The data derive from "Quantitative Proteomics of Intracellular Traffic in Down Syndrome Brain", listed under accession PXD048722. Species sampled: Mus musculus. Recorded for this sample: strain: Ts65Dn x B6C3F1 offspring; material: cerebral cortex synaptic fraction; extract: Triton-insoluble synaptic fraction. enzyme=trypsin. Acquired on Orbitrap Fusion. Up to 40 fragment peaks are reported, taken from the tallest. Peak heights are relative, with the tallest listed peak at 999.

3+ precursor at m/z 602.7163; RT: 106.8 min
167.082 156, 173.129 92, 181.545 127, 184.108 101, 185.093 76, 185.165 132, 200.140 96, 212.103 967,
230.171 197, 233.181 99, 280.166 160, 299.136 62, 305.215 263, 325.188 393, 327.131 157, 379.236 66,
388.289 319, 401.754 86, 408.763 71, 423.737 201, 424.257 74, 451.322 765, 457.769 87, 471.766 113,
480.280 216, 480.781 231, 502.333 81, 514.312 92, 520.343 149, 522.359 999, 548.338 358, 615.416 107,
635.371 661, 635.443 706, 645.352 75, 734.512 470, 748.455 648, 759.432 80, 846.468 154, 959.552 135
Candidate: LSK(+304.21)DPNIVIAK(+304.21) (prob. 0.99)
Mods: a TMTpro tag on K3 and a TMTpro tag on K11
Error: -0.1 ppm
Share of listed intensity explained: 77%
Cleavages seen: 6 of 10
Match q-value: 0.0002
Protein: Protein disulfide-isomerase A3 (Pdia3, P27773)
Residues: 423-433
Organism: Mus musculus
Peaks accounted for:
522.36  y2
212.10  int PN
451.32  y1
635.44  y3
635.37  int SK(+304.21)D
748.46  b4
734.51  y4
325.19  int PNI
548.34  int K(+304.21)D
305.22  cleaved tag
480.78  b6(2+) 13C
480.28  b6(2+)
327.13  int DPN
520.34  int SK(+304.21)
959.55  b6
471.77  b6-NH3(2+)
615.42  b3-H2O
184.11  int PN-CO
173.13  a2
502.33  int SK(+304.21)-H2O
759.43  int K(+304.21)DPN
424.26  int PNIV